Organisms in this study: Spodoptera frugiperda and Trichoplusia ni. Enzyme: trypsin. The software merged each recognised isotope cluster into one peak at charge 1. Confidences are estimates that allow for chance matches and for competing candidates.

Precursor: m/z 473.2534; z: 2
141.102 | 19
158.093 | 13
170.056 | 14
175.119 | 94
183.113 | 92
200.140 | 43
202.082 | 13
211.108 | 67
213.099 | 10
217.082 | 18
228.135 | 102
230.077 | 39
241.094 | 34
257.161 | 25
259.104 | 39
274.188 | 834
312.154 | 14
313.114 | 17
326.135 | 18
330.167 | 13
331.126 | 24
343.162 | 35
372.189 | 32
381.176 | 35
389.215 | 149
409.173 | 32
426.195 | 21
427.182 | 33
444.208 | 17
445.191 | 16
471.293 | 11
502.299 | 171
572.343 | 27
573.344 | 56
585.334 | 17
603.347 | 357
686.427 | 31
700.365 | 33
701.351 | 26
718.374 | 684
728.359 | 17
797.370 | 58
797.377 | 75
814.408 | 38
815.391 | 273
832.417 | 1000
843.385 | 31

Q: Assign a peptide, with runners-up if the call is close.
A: INDTIDVR
Match probability: 99%
Next best: none

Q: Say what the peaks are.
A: 158.093 -> y1-NH3 | 175.119 -> y1 | 200.140 -> a2 | 202.082 -> int(ND-CO) | 211.108 -> b2-NH3 | 217.082 -> int(DT) | 228.135 -> b2 | 230.077 -> int(ND) | 257.161 -> y2-NH3 | 274.188 -> y2 | 312.154 -> int(DTI-H2O) | 313.114 -> int(NDT-H2O) | 326.135 -> b3-NH3 | 330.167 -> int(DTI) | 331.126 -> int(NDT) | 343.162 -> b3 | 372.189 -> y3-NH3 | 389.215 -> y3 | 426.195 -> b4-H2O | 427.182 -> b4-NH3 | 444.208 -> b4 | 445.191 -> int(DTID) | 502.299 -> y4 | 585.334 -> y5-H2O | 603.347 -> y5 | 700.365 -> y6-H2O | 701.351 -> y6-NH3 | 718.374 -> y6 | 814.408 -> y7-H2O | 815.391 -> y7-NH3 | 832.417 -> y7

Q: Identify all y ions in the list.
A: y1, y2, y3, y4, y5, y6 and y7.

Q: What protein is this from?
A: NADH-cytochrome b5 reductase (SFRICE_012437, A0A2H1VVY9, Spodoptera frugiperda), residues 162 to 169; the same sequence is also encoded elsewhere (other genes: 2).